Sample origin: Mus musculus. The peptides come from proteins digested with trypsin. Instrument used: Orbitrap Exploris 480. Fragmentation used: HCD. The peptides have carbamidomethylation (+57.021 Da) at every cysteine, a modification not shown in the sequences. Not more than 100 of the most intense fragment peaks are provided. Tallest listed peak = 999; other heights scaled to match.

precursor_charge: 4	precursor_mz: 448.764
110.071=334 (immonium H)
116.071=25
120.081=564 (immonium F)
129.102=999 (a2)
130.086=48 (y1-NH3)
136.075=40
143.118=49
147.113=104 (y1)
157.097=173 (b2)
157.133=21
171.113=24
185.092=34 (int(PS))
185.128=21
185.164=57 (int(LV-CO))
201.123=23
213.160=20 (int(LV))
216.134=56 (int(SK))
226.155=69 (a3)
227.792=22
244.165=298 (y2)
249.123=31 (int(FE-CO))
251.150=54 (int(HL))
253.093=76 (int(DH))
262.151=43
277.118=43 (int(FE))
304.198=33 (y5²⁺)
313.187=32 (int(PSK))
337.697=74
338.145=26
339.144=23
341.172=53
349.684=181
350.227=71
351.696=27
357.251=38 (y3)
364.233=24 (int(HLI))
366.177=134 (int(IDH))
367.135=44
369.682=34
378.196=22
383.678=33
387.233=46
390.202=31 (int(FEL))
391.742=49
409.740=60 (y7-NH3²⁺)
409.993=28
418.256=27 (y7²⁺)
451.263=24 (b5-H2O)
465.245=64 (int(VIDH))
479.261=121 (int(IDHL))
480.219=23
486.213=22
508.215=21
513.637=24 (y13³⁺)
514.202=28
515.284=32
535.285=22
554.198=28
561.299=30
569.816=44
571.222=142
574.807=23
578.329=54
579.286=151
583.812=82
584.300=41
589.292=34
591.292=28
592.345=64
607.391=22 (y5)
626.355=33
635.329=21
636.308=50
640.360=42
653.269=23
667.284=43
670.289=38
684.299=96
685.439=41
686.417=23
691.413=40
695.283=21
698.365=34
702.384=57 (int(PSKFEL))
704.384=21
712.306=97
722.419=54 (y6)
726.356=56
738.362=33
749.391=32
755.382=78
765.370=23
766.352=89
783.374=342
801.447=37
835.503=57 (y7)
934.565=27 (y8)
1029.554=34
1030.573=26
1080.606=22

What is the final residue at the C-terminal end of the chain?
K, that is, lysine.

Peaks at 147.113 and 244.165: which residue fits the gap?
Subtraction gives 97.052, which matches the residue mass of proline (P) (97.053).

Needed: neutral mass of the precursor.
In daltons, 1791.027, from (m/z − 1.00728) × 4.

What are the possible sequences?
GVPSKFELVIDHLIPK (almost certain)

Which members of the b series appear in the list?
b2.

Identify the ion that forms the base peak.
It is a2 at m/z 129.102: the first 2 residues (GV), charge 1+, minus CO.

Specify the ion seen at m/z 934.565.
At m/z 934.565 the ion is y8, which denotes the last 8 residues (VIDHLIPK), charge 1+.